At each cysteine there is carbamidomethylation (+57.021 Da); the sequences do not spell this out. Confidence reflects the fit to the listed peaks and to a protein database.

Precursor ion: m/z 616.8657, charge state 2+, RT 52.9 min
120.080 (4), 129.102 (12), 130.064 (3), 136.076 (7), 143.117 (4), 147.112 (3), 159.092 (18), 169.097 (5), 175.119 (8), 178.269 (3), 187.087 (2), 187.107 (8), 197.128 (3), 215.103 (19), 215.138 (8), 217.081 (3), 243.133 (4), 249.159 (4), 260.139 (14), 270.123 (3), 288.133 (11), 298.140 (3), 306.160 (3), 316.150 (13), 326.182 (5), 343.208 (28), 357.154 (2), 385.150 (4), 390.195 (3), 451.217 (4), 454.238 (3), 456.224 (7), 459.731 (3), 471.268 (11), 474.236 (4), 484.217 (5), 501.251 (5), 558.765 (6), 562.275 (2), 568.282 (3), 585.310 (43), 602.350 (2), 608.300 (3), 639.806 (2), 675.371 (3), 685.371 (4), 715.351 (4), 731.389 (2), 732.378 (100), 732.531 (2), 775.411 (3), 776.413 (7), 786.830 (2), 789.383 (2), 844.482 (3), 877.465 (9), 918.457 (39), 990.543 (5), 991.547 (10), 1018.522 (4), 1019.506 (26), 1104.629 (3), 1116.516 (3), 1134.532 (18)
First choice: KLFLEIVNEK (highly likely)
Mods: none | Elemental formula: C58H97N13O16 | Calculated monoisotopic mass: 1231.7176 Da | Error: -0.6 ppm | Share of listed intensity explained: 7% | Measured neutral mass: 1231.717 Da | Residues whose order the peaks leave open: I6-V7, N8-E9
Interpreted peaks: [(129.102, "y1-H2O"), (991.547, "y8"), (120.080, "imm(F)"), (1104.629, "y9"), (147.112, "y1"), (844.482, "y7"), (390.195, "y3"), (731.389, "y6"), (602.350, "y5")]

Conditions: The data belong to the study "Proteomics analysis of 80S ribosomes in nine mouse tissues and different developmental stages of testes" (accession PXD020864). The sample under study is from Mus musculus. 80S monosomes isolated; proteins extracted in urea buffer, trypsin digested, desalted on tC18 Sep-Pak; nanoLC (Easy-nLC 1200, PepMap C18 trap and 25 cm analytical column) coupled to Orbitrap Fusion Lumos. Sample details: material: liver; time: adult; extract: 80S ribosome (monosome) proteins. Cleaved with trypsin. Setup: Orbitrap Fusion Lumos, HCD.